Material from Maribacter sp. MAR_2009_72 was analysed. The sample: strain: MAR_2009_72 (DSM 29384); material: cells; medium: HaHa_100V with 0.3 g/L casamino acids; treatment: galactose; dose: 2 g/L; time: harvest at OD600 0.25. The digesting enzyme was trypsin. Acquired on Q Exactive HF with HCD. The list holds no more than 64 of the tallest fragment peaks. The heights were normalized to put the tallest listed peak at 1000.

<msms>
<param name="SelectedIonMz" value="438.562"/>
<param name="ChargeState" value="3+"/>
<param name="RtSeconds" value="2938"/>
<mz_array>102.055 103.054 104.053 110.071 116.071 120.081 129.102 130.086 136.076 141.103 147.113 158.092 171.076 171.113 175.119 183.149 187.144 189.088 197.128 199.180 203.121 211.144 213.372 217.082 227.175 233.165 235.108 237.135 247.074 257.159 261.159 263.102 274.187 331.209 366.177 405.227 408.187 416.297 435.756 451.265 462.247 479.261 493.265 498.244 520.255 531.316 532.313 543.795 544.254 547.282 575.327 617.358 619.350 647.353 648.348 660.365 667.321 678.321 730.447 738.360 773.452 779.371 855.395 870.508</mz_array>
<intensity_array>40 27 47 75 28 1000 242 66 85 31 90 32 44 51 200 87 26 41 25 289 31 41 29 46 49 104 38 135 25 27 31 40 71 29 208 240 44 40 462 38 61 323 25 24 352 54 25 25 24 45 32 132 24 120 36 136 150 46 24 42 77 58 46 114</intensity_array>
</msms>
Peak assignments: y1 +R at 175.119, y2 +V at 274.187, y3 +M at 405.227, y4 +D at 520.255, y5 +F at 667.321, y6 +A at 738.360, b2 +VH at 237.135, b3 +E at 366.177, b4 +L at 479.261, b6 +PA at 647.353, y1-NH3 at 158.092, y2-NH3 at 257.159, a4 at 451.265, int(LP-CO) at 183.149, int(LP) at 211.144, int(FD-CO) at 235.108, int(DM) at 247.074, int(FD) at 263.102, E immonium at 102.055, M immonium at 104.053, H immonium at 110.071, F immonium at 120.081
Suggested sequence: VHELPAFDMVR
Estimated probability: 99%
Mods: none
Calculated mass: 1312.6598 Da
Bonds covered: 9 of 10
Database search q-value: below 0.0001
Probably mixed in: LITDPLEDRLK [z=3] - y1 at 147.113, b2 at 227.175, y3 at 416.297, y5 at 660.365, y6 at 773.452, y7 at 870.508